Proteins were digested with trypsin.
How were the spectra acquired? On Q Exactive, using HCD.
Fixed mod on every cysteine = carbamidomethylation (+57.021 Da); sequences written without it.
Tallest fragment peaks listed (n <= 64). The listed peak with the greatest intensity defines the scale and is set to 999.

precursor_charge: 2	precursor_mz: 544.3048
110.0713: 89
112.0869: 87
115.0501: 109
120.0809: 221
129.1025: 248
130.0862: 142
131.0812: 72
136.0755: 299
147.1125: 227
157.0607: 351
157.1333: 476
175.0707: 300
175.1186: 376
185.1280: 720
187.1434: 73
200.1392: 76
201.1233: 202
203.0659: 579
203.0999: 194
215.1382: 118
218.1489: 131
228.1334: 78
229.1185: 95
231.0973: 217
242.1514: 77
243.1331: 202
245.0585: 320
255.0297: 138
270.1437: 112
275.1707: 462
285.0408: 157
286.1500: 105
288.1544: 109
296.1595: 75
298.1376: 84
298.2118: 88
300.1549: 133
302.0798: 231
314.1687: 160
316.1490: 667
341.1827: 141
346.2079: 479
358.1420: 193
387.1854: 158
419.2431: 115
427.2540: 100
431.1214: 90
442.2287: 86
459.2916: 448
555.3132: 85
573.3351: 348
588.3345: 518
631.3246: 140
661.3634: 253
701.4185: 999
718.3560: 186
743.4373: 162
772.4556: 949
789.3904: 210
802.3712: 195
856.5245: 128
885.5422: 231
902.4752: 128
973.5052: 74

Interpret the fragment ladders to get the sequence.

The precursor sits at m/z 544.3048 with charge 2+, so the neutral mass is 1086.595 Da.

y series (read from the C-terminus; start 19.018, water plus a proton):
y1 147.1125: +128.0947 = K
y2 218.1489: +71.0364 = A
y3 275.1707: +57.0218 = G
y4 346.2079: +71.0372 = A
y5 459.2916: +113.0837 = L/I
y6 588.3345: +129.0429 = E
y7 701.4185: +113.0840 = L/I
y8 772.4556: +71.0371 = A
y9 885.5422: +113.0866 = L/I
The whole peptide (MH+) lies 202.06 above the last y ion, matching tentatively A + M, or D + S, order unknown

Series: b; read from: N-terminus; start: a proton (1.007):
b2 203.0659: +202.0586 = tentatively A + M, or D + S, order unknown
b3 316.1490: +113.0831 = L/I
b4 387.1854: +71.0364 = A

Combined: <gap 202.0586>LALELAGAK. These steps give only the mass of each gap. L stands for leucine or isoleucine, which have the same mass.

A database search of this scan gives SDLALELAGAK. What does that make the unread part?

Gap 202.0586 -> SD (202.059)
Calculated mass 1086.592 Da; observed 1086.595 Da.

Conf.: 0.99
Identified fragments:
129.1025: y1-18
130.0862: y1-17
147.1125: y1
157.1333: internal LA-28
175.0707: a2
185.1280: internal LA
200.1392: y2-18
201.1233: y2-17
203.0659: b2
215.1382: internal LE-28
218.1489: y2
229.1185: internal DL
242.1514: internal LAG
243.1331: internal LE
275.1707: y3
288.1544: a3
296.1595: internal ALE-18
298.1376: b3-18
298.2118: internal LAL
300.1549: internal DLA
314.1687: internal ALE
316.1490: b3
346.2079: y4
387.1854: b4
427.2540: internal LALE
459.2916: y5
588.3345: y6
701.4185: y7
772.4556: y8
885.5422: y9